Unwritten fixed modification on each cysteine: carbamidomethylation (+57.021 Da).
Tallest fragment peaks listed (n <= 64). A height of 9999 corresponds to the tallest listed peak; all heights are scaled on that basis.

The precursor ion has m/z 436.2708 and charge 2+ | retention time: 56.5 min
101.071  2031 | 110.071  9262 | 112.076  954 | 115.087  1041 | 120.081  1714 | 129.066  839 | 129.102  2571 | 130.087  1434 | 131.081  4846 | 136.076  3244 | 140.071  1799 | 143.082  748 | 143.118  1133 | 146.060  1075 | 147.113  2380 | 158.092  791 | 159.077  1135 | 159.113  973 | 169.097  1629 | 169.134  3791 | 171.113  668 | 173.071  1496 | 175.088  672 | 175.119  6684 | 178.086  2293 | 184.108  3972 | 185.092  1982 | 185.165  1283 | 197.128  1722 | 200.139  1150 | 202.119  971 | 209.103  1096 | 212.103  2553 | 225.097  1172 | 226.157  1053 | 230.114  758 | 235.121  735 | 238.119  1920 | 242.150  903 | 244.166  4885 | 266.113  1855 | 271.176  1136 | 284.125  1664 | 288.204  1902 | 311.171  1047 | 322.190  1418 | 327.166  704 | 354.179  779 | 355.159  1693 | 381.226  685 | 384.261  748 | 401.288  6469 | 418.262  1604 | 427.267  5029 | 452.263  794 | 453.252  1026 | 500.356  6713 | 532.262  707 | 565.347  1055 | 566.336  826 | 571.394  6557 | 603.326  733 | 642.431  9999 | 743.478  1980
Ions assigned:
- y6+, 642.431
- y4+, 500.356
- y1+, 175.119
- y5+, 571.394
- y3+, 401.288
- precursor-H2O++, 427.267
- b2-H2O+, 212.103
- a1+, 101.071
- y7+, 743.478
- y2+, 288.204
- b4-NH3+, 355.159
- b3-NH3+, 284.125
- y2-NH3+, 271.176
- int(AV-CO), 143.118
- int(AA-CO), 115.087
- a2+, 202.119
- int(AAV), 242.150
- b6-H2O+, 566.336
- y1-NH3+, 158.092
- b4-H2O+, 354.179
- b2+, 230.114
- int(AA), 143.082
- y3-NH3+, 384.261
- int(AV), 171.113
Possible identities:
1) QTAAVLLR, probability 0.99
Theoretical neutral mass: 870.5287 Da | Protein: TOG domain-containing protein (A0A8R2M1S6) | Organism: Bombyx mori | Precursor neutral mass: 870.527 Da

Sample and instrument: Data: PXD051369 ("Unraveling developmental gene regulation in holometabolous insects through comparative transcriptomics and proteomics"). This sample is of Bombyx mori origin. Recorded for this sample: material: whole animal; time: egg, freshly laid (white); stage: egg. Protease used: trypsin. Instrument: Orbitrap Exploris 480 (fragmentation by HCD).